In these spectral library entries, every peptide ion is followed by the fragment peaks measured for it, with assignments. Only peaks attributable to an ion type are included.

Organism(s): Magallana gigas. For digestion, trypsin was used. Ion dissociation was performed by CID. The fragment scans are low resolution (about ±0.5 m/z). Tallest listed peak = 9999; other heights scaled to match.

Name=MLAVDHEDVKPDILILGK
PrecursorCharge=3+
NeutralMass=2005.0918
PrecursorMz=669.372
"ProductMz","int","ion"
"881.8","9999","y16^2"
"911.4","3493","b8"
"868.5","3361","y8"
"548.6","2951","y10^2"
"588.3","2651","y16^3"
"796.8","2639","y14^2"
"938.4","1556","y17^2"
"739.3","1394","y13^2"
"1010.4","1155","b9"
"912.4","1138","b8 13C"
"869.5","1133","y8 13C"
"434.8","579","y8^2"
"316.3","540","b3"
"217.2","464","a2"
"1011.5","429","b9 13C"
"656.7","352","y6"
"245.0","280","b2"
"1138.6","267","b10"
"902.0","211","b16^2"
Confidence: very strong, 99%